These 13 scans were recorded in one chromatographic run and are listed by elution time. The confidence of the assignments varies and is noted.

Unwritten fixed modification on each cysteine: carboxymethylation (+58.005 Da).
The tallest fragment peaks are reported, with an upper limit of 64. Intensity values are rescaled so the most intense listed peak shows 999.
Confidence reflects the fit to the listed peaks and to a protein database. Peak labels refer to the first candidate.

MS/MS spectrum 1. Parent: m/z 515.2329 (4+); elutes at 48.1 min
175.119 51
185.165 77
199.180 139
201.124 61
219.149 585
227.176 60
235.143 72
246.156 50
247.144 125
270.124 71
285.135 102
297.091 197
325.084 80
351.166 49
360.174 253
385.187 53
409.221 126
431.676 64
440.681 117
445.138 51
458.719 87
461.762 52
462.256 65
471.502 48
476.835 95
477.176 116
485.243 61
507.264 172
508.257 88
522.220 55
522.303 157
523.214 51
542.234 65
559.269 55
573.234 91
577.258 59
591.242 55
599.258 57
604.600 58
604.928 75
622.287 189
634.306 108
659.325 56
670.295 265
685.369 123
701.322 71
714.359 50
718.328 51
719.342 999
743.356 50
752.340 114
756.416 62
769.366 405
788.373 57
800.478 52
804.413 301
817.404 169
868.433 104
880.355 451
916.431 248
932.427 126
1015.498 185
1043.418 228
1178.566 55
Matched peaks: y(4) 507.264, y(5) +D 622.287, y(6) +P 719.342, y(6)++ 360.174, y(7) +C 880.355, y(7)++ 440.681, y(8) +Y 1043.418, y(14)+++ 604.600, b(2) +FV 247.144, b(5) +FHQ 659.325, b(6) +E 788.373, b(7) +Q 916.431, b(7)++ 458.719, b(8) +V 1015.498, b(8)++ 508.257, b(9) +Y 1178.566, b(10)++ +C 670.295, y(6)-H2O 701.322, y(6)-H2O++ 351.166, y(7)-H2O++ 431.676, a(2) 219.149, internal FH 285.135, internal YC-CO 297.091, internal YC 325.084, internal PDCA 445.138, internal FHQE 542.234, internal PDCAK 573.234
Possible peptides: {"FVFHQEQVYCPDCAKK": "99%"}
Monoisotopic mass: 2056.9023 Da
Cleavages seen: 9 of 15

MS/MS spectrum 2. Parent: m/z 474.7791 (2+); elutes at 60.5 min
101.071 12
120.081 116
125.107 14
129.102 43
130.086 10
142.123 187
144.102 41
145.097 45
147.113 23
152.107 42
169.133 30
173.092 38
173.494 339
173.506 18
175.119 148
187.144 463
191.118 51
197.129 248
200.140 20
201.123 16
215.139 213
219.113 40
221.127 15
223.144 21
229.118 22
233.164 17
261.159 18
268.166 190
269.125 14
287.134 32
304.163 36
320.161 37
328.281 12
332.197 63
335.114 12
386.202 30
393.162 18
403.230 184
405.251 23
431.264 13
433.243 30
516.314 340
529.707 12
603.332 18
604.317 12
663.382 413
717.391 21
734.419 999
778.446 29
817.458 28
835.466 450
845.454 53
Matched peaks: y(1) +R 175.119, y(2) +E 304.163, y(3) +V 403.230, y(4) +L 516.314, y(5) +F 663.382, y(5)++ 332.197, y(6) +A 734.419, y(7) +T 835.466, b(2) +IT 215.139, b(4) +AF 433.243, y(2)-NH3 287.134, y(3)-NH3 386.202, y(6)-NH3 717.391, y(7)-H2O 817.458, b(2)-H2O 197.129, b(3)-H2O 268.166, a(2) 187.144, a(4) 405.251, internal TA-CO 145.097, internal TA 173.092, internal AF-CO 191.118, internal VE-CO 201.123, internal AF 219.113, internal VE 229.118, internal FL-CO 233.164, internal FL 261.159, internal TAF 320.161, internal AFLV 431.264, imm(F) 120.081
Possible peptides: {"ITAFLVER": "90%", "ITAFIVER": "5%"}
Mass alone cannot separate the I and L versions.
Monoisotopic mass: 947.5440 Da
Cleavages seen: 7 of 7

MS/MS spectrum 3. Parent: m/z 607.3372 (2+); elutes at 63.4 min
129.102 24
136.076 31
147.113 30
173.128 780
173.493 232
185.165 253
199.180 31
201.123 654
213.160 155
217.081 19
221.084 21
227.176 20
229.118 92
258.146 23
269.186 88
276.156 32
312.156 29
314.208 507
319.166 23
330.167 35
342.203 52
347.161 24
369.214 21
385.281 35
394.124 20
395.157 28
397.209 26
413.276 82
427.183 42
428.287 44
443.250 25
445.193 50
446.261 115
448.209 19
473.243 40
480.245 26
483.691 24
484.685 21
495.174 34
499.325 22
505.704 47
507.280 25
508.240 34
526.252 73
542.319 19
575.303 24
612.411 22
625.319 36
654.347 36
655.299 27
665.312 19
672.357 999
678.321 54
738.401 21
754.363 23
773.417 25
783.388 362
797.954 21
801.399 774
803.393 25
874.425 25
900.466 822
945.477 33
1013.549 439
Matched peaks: y(1) +K 147.113, y(2) +E 276.156, y(4) +GL 446.261, y(5) +E 575.303, y(6) +P 672.357, y(7) +E 801.399, y(8) +V 900.466, y(9) +L 1013.549, y(9)++ 507.280, b(2) +SL 201.123, b(3) +L 314.208, b(4) +V 413.276, b(5) +E 542.319, y(1)-H2O 129.102, y(2)-H2O 258.146, y(6)-H2O 654.347, y(7)-H2O 783.388, a(2) 173.128, a(4) 385.281, internal LV-CO 185.165, internal LL-CO 199.180, internal LV 213.160, internal LL 227.176, internal VE 229.118, internal LVE 342.203, internal PEGL 397.209, internal PEGLE 526.252
Possible peptides: {"SLLVEPEGLEK": "99%"}
Monoisotopic mass: 1212.6602 Da
Cleavages seen: 8 of 10

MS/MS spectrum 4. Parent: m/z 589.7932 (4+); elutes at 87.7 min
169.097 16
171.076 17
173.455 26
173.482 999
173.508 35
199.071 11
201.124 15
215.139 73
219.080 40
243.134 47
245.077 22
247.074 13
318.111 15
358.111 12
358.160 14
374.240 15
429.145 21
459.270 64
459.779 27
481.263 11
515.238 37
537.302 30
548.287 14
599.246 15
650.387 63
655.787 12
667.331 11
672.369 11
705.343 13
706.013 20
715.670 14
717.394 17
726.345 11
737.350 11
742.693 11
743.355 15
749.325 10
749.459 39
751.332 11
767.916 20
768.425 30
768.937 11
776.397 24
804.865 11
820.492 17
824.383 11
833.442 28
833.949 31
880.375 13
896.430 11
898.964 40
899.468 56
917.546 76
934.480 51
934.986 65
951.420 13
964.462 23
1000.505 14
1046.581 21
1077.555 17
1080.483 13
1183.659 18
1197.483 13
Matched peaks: y(3) +NLK 374.240, y(4) +Y 537.302, y(5) +L 650.387, y(6) +V 749.459, y(7) +A 820.492, y(8) +P 917.546, y(8)++ 459.270, y(9) +E 1046.581, y(10) +H 1183.659, y(12)++ +HL 717.394, y(13)++ +T 767.916, y(14)++ +M 833.442, y(15)++ +M 898.964, y(16)++ +A 934.480, y(18)+++ +DM 705.343, b(2) +IE 243.134, b(3) +D 358.160, b(11)++ 655.787, b(19)+++ 737.350, a(2) 215.139, internal DMA 318.111, y(14)++ isotope 833.949, y(15)++ isotope 899.468, y(16)++ isotope 934.986
Possible peptides: {"IEDMAMMTHLHEPAVLYNLK": "99%"}
Monoisotopic mass: 2355.1425 Da
Cleavages seen: 16 of 19

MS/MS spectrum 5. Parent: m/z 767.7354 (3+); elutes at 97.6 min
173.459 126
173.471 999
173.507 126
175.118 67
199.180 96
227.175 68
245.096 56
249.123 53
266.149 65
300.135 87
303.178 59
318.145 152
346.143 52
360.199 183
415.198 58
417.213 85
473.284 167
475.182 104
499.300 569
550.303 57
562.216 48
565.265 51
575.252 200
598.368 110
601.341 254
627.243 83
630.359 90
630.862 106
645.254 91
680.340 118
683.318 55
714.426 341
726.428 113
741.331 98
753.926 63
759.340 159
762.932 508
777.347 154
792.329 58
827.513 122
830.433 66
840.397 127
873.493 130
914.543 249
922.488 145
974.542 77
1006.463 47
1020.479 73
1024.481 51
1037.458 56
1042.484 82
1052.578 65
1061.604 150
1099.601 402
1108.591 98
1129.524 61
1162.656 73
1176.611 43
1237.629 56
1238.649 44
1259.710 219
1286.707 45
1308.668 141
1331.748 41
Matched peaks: y(1) +R 175.118, y(2) +Q 303.178, y(3) +G 360.199, y(4) +I 473.284, y(5) +Q 601.341, y(6) +L 714.426, y(7) +L 827.513, y(8) +S 914.543, y(9) +F 1061.604, y(10) +T 1162.656, y(11) +P 1259.710, y(11)++ 630.359, y(14)++ +PPA 762.932, b(7) 777.347, b(10) +PPA 1042.484, y(14)-H2O++ 753.926, b(7)-H2O 759.340, b(10)-H2O 1024.481, internal PPA 266.149, internal TPM(ox) 346.143, internal APTF 417.213, internal PM(ox)TTQ 575.252, y(11)++ isotope 630.862
Possible peptides: {"TTPM(ox)TTQPPAPTFSLLQIGQR": "99%"}
Monoisotopic mass: 2300.1835 Da
Cleavages seen: 12 of 20

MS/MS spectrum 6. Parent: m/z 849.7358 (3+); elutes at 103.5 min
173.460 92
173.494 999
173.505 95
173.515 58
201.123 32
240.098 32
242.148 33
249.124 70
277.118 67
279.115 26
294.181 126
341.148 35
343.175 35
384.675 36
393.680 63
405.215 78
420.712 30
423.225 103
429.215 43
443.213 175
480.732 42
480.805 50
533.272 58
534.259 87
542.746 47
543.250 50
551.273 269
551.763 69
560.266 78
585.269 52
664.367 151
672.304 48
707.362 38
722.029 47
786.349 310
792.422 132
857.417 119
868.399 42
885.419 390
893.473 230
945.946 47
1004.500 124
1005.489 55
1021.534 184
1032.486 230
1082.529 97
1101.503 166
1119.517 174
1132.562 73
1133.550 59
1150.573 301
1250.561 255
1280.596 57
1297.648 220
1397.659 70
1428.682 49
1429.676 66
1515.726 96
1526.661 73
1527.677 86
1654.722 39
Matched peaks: y(2) +FK 294.181, y(3) +E 423.225, y(4) +Q 551.273, y(5) +I 664.367, y(6) +Q 792.422, y(7) +T 893.473, y(8) +Q 1021.534, y(9) +E 1150.573, y(10) +F 1297.648, y(11) +M 1428.682, y(12) +S 1515.726, b(3) +RAD 343.175, b(6) +GAN 585.269, b(7) +S 672.304, b(8) +N 786.349, b(8)++ 393.680, b(9) +V 885.419, b(9)++ 443.213, b(10) +F 1032.486, b(11) +S 1119.517, b(11)++ 560.266, b(12) +M 1250.561, b(14) +FE 1526.661, b(15) +Q 1654.722, y(3)-H2O 405.215, y(4)-H2O 533.272, y(4)-NH3 534.259, y(8)-NH3 1004.500, y(9)-H2O 1132.562, y(9)-NH3 1133.550, y(10)-NH3 1280.596, b(8)-H2O++ 384.675, b(9)-NH3 868.399, b(11)-H2O 1101.503, a(9) 857.417, internal QI 242.148, internal FE-CO 249.124, internal FE 277.118, internal MF 279.115, y(11) isotope 1429.676
Possible peptides: {"RADGANSNVFSMFEQTQIQEFK": "99%"}
Monoisotopic mass: 2546.1860 Da
Cleavages seen: 16 of 21

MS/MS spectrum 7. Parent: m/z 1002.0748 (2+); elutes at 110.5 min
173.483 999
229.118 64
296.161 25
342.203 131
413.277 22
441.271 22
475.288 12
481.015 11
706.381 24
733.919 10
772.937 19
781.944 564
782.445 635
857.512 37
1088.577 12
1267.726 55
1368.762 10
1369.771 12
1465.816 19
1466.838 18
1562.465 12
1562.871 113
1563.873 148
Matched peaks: y(4) 475.288, y(8) 857.512, y(12) 1267.726, y(13) +T 1368.762, y(14) +P 1465.816, y(15) +P 1562.871, y(15)++ 781.944, b(2) +VE 229.118, b(3) +L 342.203, b(4) +V 441.271, y(15)-H2O++ 772.937, a(4) 413.277, internal PPT 296.161, y(15)++ isotope 782.445, y(13) isotope 1369.771, y(15) isotope 1563.873
Possible peptides: {"VELVPPTPAEIPTAIQSLK": "90%"}
Monoisotopic mass: 2002.1350 Da
Cleavages seen: 8 of 18

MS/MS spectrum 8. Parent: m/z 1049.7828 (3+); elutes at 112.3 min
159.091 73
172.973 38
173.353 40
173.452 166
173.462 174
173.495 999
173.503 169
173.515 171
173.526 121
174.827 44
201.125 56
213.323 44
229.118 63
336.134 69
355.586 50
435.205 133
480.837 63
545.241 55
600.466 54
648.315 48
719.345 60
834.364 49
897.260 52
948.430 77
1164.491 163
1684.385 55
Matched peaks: y(2) +CR 336.134, y(3) +V 435.205, y(5) +NV 648.315, y(6) +A 719.345, y(7) +D 834.364, y(8) +N 948.430, y(10) +DT 1164.491, b(2) +VE 229.118, a(2) 201.125, imm(W) 159.091
Possible peptides: {"VEVLYQGSWGTVCDDSWDTNDANVVCR": "90%"}
Monoisotopic mass: 3146.3233 Da
Cleavages seen: 8 of 26

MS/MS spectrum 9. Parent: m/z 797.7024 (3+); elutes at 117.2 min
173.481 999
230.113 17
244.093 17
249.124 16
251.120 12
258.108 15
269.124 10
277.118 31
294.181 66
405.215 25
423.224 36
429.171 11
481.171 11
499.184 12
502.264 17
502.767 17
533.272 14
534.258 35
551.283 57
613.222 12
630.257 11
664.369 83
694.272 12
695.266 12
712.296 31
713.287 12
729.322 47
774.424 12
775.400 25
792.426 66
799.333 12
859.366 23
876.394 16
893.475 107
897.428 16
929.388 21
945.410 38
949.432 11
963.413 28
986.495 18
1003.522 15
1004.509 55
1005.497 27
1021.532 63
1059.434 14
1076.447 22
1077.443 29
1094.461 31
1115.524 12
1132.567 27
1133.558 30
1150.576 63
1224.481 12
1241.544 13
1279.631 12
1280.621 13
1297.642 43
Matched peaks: y(2) +FK 294.181, y(3) +E 423.224, y(4) +Q 551.283, y(5) +I 664.369, y(6) +Q 792.426, y(7) +T 893.475, y(8) +Q 1021.532, y(9) +E 1150.576, y(10) +F 1297.642, b(3) +ADG 244.093, b(5) +AN 429.171, b(7) +SN 630.257, b(8) +V 729.322, b(9) +F 876.394, b(10) +S 963.413, b(11) +M 1094.461, y(3)-H2O 405.215, y(4)-H2O 533.272, y(4)-NH3 534.258, y(6)-H2O 774.424, y(6)-NH3 775.400, y(8)-H2O 1003.522, y(8)-NH3 1004.509, y(8)-H2O++ 502.264, y(9)-H2O 1132.567, y(9)-NH3 1133.558, y(10)-H2O 1279.631, y(10)-NH3 1280.621, b(6)-NH3 499.184, b(7)-NH3 613.222, b(8)-NH3 712.296, b(9)-NH3 859.366, b(10)-H2O 945.410, b(11)-H2O 1076.447, b(11)-NH3 1077.443, internal QT 230.113, internal FE-CO 249.124, internal EQ 258.108, internal FE 277.118, y(8)-H2O++ isotope 502.767
Possible peptides: {"ADGANSNVFSMFEQTQIQEFK": "99%"}
Monoisotopic mass: 2390.0849 Da
Cleavages seen: 15 of 20

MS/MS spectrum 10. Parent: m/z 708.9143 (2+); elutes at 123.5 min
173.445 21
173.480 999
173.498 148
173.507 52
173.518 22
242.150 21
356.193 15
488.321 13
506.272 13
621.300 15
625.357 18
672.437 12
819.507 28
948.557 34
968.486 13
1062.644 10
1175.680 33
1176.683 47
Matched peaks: y(4) 488.321, y(6) +AL 672.437, y(7) +F 819.507, y(8) +E 948.557, y(10) +NL 1175.680, b(2) +LQ 242.150, b(3) +N 356.193, y(10) isotope 1176.683
Possible peptides: {"LQNLEFALSLLR": "90%"}
Monoisotopic mass: 1415.8136 Da
Cleavages seen: 6 of 11

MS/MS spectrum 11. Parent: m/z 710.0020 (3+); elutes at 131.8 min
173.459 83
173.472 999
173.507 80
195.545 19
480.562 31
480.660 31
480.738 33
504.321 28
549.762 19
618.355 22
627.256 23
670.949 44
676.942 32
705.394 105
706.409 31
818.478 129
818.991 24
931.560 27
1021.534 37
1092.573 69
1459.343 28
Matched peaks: y(4) 504.321, y(5) +N 618.355, y(6) +S 705.394, y(7) +I 818.478, y(8) +I 931.560, y(9) +C 1092.573
Possible peptides: {"ESDFSQDVQCIISNPLFK": "90%"}
Monoisotopic mass: 2126.9830 Da
Cleavages seen: 6 of 17

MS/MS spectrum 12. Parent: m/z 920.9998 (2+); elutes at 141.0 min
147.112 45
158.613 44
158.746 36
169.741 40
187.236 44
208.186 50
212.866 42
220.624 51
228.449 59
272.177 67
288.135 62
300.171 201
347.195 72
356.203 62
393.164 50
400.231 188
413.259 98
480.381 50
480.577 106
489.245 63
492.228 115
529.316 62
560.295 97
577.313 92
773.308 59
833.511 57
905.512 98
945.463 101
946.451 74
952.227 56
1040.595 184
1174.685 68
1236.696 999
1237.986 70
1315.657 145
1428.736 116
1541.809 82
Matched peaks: y(1) +K 147.112, y(3) +AE 347.195, y(10) 1040.595, y(12) +CN 1315.657, y(13) +L 1428.736, y(14) +L 1541.809, b(2) +WL 300.171, b(3) +L 413.259, a(2) 272.177
Possible peptides: {"WLLLCNPGLAELIAEK": "90%"}
Monoisotopic mass: 1839.9805 Da
Cleavages seen: 6 of 15

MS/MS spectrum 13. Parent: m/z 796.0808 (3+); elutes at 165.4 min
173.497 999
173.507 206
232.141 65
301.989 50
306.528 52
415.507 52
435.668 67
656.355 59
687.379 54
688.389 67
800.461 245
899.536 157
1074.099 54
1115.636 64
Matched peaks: y(2) +GR 232.141, y(6) 687.379, y(7) +I 800.461, y(8) +V 899.536, b(7) 656.355
Possible peptides: {"VDASVALVCDLQNTVINDLIGR": "60%"}

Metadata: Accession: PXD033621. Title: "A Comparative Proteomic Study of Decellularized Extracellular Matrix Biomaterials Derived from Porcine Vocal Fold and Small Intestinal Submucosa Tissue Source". Material from Sus scrofa was analysed. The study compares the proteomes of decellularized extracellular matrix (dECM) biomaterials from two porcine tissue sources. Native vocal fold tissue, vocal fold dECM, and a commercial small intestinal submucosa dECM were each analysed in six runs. Sample details: material: vocal fold; treatment: native (not decellularized). Digestion: trypsin. The instrument was Orbitrap Fusion.